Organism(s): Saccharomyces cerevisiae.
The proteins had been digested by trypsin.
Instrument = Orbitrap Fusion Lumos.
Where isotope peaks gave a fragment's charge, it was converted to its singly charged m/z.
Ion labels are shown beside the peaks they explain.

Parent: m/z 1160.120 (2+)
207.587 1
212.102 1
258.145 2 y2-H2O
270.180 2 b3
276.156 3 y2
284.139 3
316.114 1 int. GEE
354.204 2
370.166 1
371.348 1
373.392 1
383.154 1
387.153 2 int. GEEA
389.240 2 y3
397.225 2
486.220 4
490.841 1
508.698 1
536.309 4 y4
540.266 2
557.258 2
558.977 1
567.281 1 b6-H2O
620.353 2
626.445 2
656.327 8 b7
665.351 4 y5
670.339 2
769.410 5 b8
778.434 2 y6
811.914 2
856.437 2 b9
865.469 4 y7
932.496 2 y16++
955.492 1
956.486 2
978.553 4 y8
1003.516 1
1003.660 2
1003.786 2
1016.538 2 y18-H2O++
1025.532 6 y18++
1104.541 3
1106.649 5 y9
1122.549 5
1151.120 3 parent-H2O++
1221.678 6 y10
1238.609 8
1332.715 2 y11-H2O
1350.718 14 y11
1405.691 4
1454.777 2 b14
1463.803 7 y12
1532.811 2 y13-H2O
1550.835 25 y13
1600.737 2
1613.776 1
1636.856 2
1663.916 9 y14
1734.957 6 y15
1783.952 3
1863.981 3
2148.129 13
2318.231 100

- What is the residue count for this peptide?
  21 amino acid residues.

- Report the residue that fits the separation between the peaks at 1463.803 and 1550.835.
  Taking the difference yields 87.032, in agreement with serine (S), residue mass 87.032.

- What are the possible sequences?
  AVVGEEALSIEDKLSLEFLEK (confidence 99%)

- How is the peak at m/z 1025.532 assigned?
  That peak, m/z 1025.532, is y18++: the last 18 residues (GEEALSIEDKLSLEFLEK), charge 2+.

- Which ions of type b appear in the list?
  b3, b7, b8, b9 and b14.

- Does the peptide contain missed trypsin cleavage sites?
  Total missed: 1 (after K13).

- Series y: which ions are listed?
  y2, y3, y4, y5, y6, y7, y8, y9, y10, y11, y12, y13, y14, y15, y16 and y18.